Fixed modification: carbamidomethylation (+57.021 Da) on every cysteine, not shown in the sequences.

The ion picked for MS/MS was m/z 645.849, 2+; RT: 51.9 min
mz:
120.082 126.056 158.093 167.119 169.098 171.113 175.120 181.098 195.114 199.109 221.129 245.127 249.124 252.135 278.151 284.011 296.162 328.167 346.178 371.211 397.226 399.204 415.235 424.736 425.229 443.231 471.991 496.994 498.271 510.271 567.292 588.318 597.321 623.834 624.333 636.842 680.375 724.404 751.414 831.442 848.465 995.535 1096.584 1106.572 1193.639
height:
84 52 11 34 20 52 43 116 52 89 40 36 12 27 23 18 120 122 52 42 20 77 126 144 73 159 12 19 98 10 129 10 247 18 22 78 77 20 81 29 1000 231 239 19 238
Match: PPTFPALGTFSR (secure, 99%)
Modified residues: none
Matched intensity: 91%
Neutral mass: 1289.683 Da
Peak annotations: 848.465: y_8; 597.321: y_11(2+); 1096.584: y_10; 1193.639: y_11; 995.535: y_9; 443.231: b_4; 424.736: y_8(2+); 567.292: y_5; 415.235: a_4; 328.167: internal PTF-18; 296.162: b_3; 181.098: internal PT-18; 498.271: y_9(2+); 199.109: internal PT; 120.082: immonium F; 751.414: y_7; 636.842: p-18(2+); 680.375: y_6; 171.113: internal LG; 346.178: internal PTF; 195.114: b_2; 175.120: y_1; 221.129: internal TF-28; 245.127: y_2-17; 167.119: a_2; 831.442: y_8-17; 278.151: b_3-18; 169.098: internal PA; 724.404: b_7; 249.124: internal TF; 158.093: y_1-17; 588.318: y_11-18(2+); 510.271: y_4

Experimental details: Derived from Homo sapiens. Precursor fragmentation: HCD.